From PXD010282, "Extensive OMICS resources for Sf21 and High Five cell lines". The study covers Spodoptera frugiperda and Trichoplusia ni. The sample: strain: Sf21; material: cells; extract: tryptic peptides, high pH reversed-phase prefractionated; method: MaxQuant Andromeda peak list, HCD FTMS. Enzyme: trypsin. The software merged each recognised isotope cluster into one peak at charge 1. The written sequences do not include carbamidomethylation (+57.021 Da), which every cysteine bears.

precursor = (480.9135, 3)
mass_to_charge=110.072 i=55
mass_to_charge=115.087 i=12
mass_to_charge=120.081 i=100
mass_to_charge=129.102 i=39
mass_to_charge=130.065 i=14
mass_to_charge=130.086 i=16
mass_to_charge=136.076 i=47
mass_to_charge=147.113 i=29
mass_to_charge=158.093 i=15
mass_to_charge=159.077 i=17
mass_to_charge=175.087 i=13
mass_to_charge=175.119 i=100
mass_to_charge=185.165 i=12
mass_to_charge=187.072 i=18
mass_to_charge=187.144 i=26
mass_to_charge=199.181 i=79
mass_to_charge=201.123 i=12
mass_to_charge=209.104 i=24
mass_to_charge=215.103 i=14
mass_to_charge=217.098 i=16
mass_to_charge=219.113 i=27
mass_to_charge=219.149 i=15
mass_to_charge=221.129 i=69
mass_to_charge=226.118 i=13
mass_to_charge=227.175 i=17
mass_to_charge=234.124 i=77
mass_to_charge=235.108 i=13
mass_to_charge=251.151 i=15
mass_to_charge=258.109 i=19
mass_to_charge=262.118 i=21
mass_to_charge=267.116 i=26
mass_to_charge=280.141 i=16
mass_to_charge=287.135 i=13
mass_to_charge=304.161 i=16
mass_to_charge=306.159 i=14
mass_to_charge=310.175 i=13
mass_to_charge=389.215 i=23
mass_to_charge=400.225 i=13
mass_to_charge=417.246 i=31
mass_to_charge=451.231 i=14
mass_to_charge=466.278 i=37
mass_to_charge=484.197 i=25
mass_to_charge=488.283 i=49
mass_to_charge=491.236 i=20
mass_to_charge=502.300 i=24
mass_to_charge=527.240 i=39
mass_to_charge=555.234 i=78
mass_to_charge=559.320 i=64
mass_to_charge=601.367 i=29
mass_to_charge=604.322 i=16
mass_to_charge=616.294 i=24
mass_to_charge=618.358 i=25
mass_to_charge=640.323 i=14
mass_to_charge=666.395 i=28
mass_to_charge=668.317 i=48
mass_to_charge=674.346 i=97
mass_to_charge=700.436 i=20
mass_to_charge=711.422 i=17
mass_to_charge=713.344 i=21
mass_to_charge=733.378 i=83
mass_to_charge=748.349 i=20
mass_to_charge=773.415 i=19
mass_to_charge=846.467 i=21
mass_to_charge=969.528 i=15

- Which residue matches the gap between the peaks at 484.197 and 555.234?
  Observed 71.037, residue mass 71.037, matched to alanine (A).

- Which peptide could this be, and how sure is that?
    AHAM[Oxidation]GALVDAALER (near certain, 99%)

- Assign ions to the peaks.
  175.12 [y(1)], 674.35 [y(6)], 555.23 [b(6)], 559.32 [y(5)], 110.07 [imm(H)], 488.28 [y(4)], 668.32 [b(7)], 527.24 [a(6)], 417.25 [y(3)], 484.20 [b(5)], 209.10 [b(2)], 491.24 [b(6)-64], 258.11 [int. DAA], 773.42 [y(7)], 604.32 [b(7)-64], 280.14 [b(3)], 304.16 [y(2)], 158.09 [y(1)-17], 640.32 [a(7)], 287.14 [y(2)-17]

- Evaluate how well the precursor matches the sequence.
  Referenced to the computed m/z of 480.9136, the error is -0.3 ppm.

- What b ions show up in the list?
  b2, b3, b5, b6 and b7.

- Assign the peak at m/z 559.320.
  At m/z 559.320: y(5), corresponding to the last 5 residues (AALER), charge 1+.

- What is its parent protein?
  Signal transducing adapter molecule 1 (LOC118273569, A0A9R0DAV7, Spodoptera frugiperda), residues 323 to 336; it is shared, with other genes numbering 1.